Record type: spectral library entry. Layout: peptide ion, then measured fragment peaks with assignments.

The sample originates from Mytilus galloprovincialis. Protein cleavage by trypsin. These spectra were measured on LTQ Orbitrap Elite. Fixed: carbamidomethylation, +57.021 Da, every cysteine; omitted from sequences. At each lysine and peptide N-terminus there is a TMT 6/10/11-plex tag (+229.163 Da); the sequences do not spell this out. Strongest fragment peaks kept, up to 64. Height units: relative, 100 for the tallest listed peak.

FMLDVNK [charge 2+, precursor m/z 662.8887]
> 110.071   3
> 120.081   3 [immonium F]
> 136.075   3
> 159.092   3
> 173.149   4
> 175.119   4
> 175.156   1
> 186.153   6
> 188.159   5
> 212.103   6
> 217.137   2
> 229.167   2
> 230.170   73 [tag ion]
> 248.180   2
> 251.247   37
> 253.242   35
> 253.254   100
> 255.248   34
> 255.261   32
> 257.255   59
> 259.261   48
> 259.274   19
> 261.268   55
> 273.212   3
> 279.116   2
> 301.207   5
> 325.187   4
> 330.270   3
> 336.199   2
> 349.243   14 [a1]
> 351.311   2
> 359.172   1
> 360.158   3
> 376.275   6 [y1]
> 377.238   23 [b1]
> 448.276   4
> 473.290   1 [y2-17]
> 476.306   2
> 480.284   6 [a2]
> 490.318   10 [y2]
> 508.279   15 [b2]
> 589.387   9 [y3]
> 593.370   3 [a3]
> 621.362   6 [b3]
> 659.371   8
> 704.412   5 [y4]
> 736.389   33 [b4]
> 744.450   2
> 772.445   1
> 817.499   5 [y5]
> 835.449   4 [b5]
> 876.484   1
> 920.479   2
> 948.538   5 [y6]
> 949.489   2
> 950.473   2
> 967.503   2
> 1028.543   2
> 1095.589   4
> 1149.605   1
> 1166.643   7
> 1169.642   7
> 1171.630   2
> 1323.747   8
Confidence: 99%

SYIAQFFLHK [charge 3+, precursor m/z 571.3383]
> 101.070   13 [immonium Q]
> 110.072   32 [immonium H]
> 120.081   100 [immonium F]
> 136.076   6 [immonium Y]
> 156.078   5
> 166.062   2
> 173.151   2
> 186.154   2
> 188.161   2
> 200.104   5 [int. AQ]
> 230.171   43 [tag ion]
> 231.115   2
> 233.166   2
> 248.182   4
> 249.162   2
> 251.151   4 [int. LH]
> 251.249   30
> 253.243   28
> 253.255   29
> 255.250   38
> 255.262   27
> 257.257   19
> 259.263   14
> 259.276   17
> 261.270   18
> 267.151   4
> 289.209   3 [a1]
> 317.204   17 [b1]
> 330.273   2
> 331.256   2
> 332.699   2
> 358.220   5
> 359.219   2
> 375.275   2
> 376.278   63 [y1]
> 386.262   2
> 445.306   2
> 452.273   16 [a2]
> 462.257   2 [b2-18]
> 479.264   2
> 480.269   65 [b2]
> 495.328   3 [y2-18]
> 513.337   80 [y2]
> 565.358   18 [a3]
> 592.351   2
> 593.353   80 [b3]
> 620.401   2
> 626.423   22 [y3]
> 636.398   7 [a4]
> 663.390   2
> 664.390   80 [b4]
> 681.419   13
> 764.454   21 [a5]
> 773.492   10 [y4]
> 791.447   3
> 792.450   65 [b5]
> 894.494   3
> 911.524   11 [a6]
> 920.561   4 [y5]
> 939.517   15 [b6]
> 1058.591   2 [a7]
> 1086.585   5 [b7]
> 1348.490   2
> 1628.883   2
Confidence: 99%